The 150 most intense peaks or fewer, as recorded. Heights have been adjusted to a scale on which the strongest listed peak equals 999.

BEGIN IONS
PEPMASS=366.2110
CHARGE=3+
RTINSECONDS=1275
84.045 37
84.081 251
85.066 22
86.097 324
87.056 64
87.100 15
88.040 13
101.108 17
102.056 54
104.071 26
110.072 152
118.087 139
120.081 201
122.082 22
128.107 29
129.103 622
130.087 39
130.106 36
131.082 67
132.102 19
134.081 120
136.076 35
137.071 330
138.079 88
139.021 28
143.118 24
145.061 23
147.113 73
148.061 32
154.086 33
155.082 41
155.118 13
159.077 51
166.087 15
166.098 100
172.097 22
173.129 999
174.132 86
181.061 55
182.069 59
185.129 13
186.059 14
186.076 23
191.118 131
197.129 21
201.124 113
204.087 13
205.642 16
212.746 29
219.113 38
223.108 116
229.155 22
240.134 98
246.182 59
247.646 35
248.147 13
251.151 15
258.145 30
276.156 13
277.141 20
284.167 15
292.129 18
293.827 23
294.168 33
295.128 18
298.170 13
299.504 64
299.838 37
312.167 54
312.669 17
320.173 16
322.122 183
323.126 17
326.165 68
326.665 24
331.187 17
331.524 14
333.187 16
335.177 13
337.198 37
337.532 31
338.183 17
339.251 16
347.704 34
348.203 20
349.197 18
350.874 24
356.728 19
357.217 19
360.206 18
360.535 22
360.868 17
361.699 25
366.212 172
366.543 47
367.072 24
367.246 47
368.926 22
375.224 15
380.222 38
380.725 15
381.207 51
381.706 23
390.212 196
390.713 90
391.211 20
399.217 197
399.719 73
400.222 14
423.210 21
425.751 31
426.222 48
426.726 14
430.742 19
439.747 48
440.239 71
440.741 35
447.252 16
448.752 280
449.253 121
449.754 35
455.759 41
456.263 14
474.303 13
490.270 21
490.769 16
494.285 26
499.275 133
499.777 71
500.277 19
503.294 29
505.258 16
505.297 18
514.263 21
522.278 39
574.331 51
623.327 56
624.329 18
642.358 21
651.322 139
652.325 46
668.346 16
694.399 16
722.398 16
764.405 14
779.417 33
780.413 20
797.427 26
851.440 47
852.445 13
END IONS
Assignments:
118.087,y_1 +V
246.182,y_2 +K
375.224,y_3 +E
380.222,y_6²⁺ +REV
448.752,y_7²⁺ +H
299.504,y_7³⁺
505.297,y_8²⁺ +L
337.198,y_8³⁺
201.124,b_2 +SL
338.183,b_3 +H
494.285,b_4 +R
247.646,b_4²⁺
623.327,b_5 +E
312.167,b_5²⁺
722.398,b_6 +V
361.699,b_6²⁺
851.440,b_7 +E
426.222,b_7²⁺
490.270,b_8²⁺ +K
229.155,y_2-NH3
357.217,y_3-H2O
439.747,y_7-H2O²⁺
440.239,y_7-NH3²⁺
320.173,b_3-H2O
173.129,a_2
694.399,a_6
360.206,p-H2O³⁺
360.535,p-NH3³⁺
366.212,p³⁺
423.210,internal-HRE
514.263,internal-REVE
522.278,internal-HREV
84.045,E-H2O immonium
84.081,K-NH3 immonium
86.097,L/I immonium
101.108,K immonium
102.056,E immonium
110.072,H immonium
87.100,L/I immonium M+1
174.132,a_2 M+1
248.147,b_4²⁺ M+1
299.838,y_7³⁺ M+1
312.669,b_5²⁺ M+1
337.532,y_8³⁺ M+1
360.868,p-NH3³⁺ M+1
366.543,p³⁺ M+1
380.725,y_6²⁺ M+1
426.726,b_7²⁺ M+1
440.741,y_7-NH3²⁺ M+1
449.253,y_7²⁺ M+1
449.754,y_7²⁺ M+2
490.769,b_8²⁺ M+1
624.329,b_5 M+1
852.445,b_7 M+1
First choice: SLHREVEKV (0.99)
Modified residues: none
Precursor error: +6.8 ppm
Matched intensity: 44%
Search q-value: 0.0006
Protein: Nuclear pore glycoprotein p62 (NUP62, P37198)
Residues: 374-382

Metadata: The biological material was derived from Homo sapiens. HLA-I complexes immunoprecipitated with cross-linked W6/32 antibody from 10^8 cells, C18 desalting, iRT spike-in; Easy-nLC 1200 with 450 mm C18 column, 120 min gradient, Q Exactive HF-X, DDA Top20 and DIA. The sample: strain: HAP1; material: cultured cells; extract: HLA class I immunopeptides (W6/32 immunoprecipitation). The peptides were measured without protease digestion. The spectra were recorded with HCD fragmentation.